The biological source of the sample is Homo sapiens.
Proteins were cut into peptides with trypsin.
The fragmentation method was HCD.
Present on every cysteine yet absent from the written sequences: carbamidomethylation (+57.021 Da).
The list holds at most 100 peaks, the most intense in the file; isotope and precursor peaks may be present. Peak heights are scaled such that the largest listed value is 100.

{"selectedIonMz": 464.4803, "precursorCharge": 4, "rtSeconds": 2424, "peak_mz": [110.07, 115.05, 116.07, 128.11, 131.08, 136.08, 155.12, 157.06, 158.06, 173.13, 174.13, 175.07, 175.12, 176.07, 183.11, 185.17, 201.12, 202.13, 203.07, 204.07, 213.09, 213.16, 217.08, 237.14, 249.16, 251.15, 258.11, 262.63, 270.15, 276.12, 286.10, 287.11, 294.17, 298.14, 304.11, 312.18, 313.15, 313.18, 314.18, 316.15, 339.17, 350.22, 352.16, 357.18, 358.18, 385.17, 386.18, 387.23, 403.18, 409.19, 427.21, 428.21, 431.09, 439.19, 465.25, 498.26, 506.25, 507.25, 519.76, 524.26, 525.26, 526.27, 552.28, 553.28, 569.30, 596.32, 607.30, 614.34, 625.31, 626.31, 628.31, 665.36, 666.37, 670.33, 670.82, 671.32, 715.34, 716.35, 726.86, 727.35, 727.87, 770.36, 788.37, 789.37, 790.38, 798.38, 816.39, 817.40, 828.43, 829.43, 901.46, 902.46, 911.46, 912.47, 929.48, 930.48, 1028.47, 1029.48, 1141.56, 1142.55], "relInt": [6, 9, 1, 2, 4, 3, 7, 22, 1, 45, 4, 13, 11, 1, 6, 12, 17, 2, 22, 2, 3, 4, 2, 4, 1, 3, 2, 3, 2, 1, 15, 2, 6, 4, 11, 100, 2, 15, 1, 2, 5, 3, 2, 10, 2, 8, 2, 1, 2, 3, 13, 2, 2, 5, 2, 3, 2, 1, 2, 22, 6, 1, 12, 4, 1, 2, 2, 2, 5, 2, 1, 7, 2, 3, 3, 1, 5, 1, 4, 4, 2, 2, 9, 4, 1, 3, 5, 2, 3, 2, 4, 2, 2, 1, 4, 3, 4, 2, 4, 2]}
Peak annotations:
y1	175.12
y2	312.18
y3	427.21
y4	524.26
y4++	262.63
y5	625.31
y6	788.37
y7	901.46
y8++	519.76
y9++	569.30
y11++	670.33
y12++	726.86
b2	203.07
b3	304.11
b4	403.18
y2-H2O	294.17
y3-H2O	409.19
y4-H2O	506.25
y5-H2O	607.30
y6-H2O	770.36
b3-H2O	286.10
b4-H2O	385.17
b5-H2O	498.26
a2	175.07
a3	276.12
internal-TV-CO	173.13
internal-TV-H2O	183.11
internal-VL-CO	185.17
internal-TV	201.12
internal-PN(deam)	213.09
internal-VL	213.16
internal-DT	217.08
internal-VH	237.14
internal-HL	251.15
internal-DTV-H2O	298.14
internal-DTV	316.15
internal-VHL	350.22
internal-DVH	352.16
internal-SDVH	439.19
immonium H	110.07
immonium Y	136.08
internal-TV-CO isotope	174.13
a2 isotope	176.07
internal-TV isotope	202.13
b2 isotope	204.07
b3-H2O isotope	287.11
y2 isotope	313.18
y2 2nd isotope	314.18
b4-H2O isotope	386.18
y3 isotope	428.21
y4-H2O isotope	507.25
y4 isotope	525.26
y4 2nd isotope	526.27
y5 isotope	626.31
y6 isotope	789.37
y6 2nd isotope	790.38
y7 isotope	902.46
What it could be:
#1 SDTVLSDVHLYTPN(deam)HR (confidence 99%)
Elemental formula: C80H123N23O28
Theoretical neutral mass: 1853.8908 Da
Intensity explained: 73%
Bonds covered: 13 of 15
Residues whose order the peaks leave open: S1-D2, S6-D7